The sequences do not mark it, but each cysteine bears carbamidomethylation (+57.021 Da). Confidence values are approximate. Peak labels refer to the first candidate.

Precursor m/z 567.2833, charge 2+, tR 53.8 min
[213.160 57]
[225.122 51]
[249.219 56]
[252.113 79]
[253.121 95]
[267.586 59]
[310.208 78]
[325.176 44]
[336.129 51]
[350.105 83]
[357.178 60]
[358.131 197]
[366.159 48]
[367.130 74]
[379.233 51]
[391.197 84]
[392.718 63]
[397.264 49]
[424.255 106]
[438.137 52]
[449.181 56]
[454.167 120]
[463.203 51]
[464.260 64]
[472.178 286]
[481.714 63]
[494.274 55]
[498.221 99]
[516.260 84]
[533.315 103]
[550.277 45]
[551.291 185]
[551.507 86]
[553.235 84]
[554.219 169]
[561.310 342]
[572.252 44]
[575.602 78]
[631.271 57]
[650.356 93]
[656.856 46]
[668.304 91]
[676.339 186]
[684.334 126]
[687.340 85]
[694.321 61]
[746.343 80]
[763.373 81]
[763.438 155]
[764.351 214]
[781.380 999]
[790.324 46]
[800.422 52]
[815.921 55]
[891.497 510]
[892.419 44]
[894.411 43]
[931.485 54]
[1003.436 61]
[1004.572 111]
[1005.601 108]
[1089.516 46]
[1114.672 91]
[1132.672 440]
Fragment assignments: y3 358.131; y4 472.178; y6 684.334; y7 781.380; y7^2+ 391.197; b2 225.122; y4-H2O 454.167; y5-H2O 553.235; y5-NH3 554.219; y7-H2O 763.373; y7-NH3 764.351; y8-NH3 892.419; PLVN internal 424.255; LVNH internal 464.260; PLVNH internal 561.310; PLVNHD internal 676.339
Interpretation: (-17.03)-QLQPLVNHDS
Posterior probability: 0.99
Precursor error: +0.7 ppm | Share of listed intensity explained: 43% | Cleavages seen: 5 of 9 | Species: Escherichia coli | Neutral mass: 1132.552 Da

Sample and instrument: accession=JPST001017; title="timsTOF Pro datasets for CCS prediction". This one is from Escherichia coli. Sample details: run type: fraction series; extract: tryptic digest, SCX StageTip fractionation; fraction: SCX fraction 2. Proteins were cut into peptides with trypsin. Note that the instrument was timsTOF Pro.